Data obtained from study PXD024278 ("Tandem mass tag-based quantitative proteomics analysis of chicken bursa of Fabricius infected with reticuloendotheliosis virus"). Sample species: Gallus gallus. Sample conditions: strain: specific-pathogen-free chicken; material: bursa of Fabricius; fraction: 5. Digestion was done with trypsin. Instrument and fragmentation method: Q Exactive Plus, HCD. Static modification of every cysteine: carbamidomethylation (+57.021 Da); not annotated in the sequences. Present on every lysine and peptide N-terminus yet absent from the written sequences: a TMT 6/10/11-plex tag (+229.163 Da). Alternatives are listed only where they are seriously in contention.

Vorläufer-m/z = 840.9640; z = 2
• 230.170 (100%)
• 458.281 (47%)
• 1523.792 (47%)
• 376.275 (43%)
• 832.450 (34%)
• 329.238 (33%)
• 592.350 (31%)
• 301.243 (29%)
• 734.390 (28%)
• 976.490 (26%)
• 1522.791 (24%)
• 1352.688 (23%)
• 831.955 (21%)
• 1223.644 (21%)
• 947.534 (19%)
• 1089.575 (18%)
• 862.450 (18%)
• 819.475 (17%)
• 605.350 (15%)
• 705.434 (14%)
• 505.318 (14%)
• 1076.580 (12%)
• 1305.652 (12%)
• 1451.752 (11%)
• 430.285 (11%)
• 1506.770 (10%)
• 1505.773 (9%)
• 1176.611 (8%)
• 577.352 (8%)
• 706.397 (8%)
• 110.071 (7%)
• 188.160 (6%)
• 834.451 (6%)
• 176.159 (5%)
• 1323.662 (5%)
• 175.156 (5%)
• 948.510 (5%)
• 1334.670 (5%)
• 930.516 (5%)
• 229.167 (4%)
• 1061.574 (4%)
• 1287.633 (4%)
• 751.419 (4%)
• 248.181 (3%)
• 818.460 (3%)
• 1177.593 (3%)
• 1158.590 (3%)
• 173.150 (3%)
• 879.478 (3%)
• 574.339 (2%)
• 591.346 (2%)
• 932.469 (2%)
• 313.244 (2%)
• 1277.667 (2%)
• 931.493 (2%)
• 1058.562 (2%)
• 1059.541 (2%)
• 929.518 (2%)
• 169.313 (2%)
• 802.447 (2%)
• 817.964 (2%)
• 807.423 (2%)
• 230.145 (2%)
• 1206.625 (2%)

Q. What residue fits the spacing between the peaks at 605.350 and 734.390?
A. The two peaks differ by 129.040; this matches glutamate (E), residue mass 129.043.

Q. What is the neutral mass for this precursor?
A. 1679.913 Da, where the mass equals 2 times (m/z − 1.00728).

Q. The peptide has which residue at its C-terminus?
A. It is lysine (K).

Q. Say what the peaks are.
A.
* 376.275 = y1
* 505.318 = y2
* 592.350 = y3
* 705.434 = y4
* 819.475 = y5
* 947.534 = y6
* 1076.580 = y7
* 1223.644 = y8
* 1352.688 = y9
* 329.238 = b1
* 458.281 = b2
* 605.350 = b3
* 734.390 = b4
* 862.450 = b5
* 976.490 = b6
* 1089.575 = b7
* 1176.611 = b8
* 1305.652 = b9
* 574.339 = y3-H2O
* 802.447 = y5-NH3
* 929.518 = y6-H2O
* 930.516 = y6-NH3
* 1058.562 = y7-H2O
* 1059.541 = y7-NH3
* 1206.625 = y8-NH3
* 1334.670 = y9-H2O
* 1158.590 = b8-H2O
* 1287.633 = b9-H2O
* 301.243 = a1
* 430.285 = a2
* 577.352 = a3
* 706.397 = a4
* 834.451 = a5
* 1061.574 = a7
* 831.955 = precursor-H2O++
* 832.450 = precursor-NH3++
* 230.170 = whole tag

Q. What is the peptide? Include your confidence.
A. VEFEQNLSEK
Confidence in the match: almost certain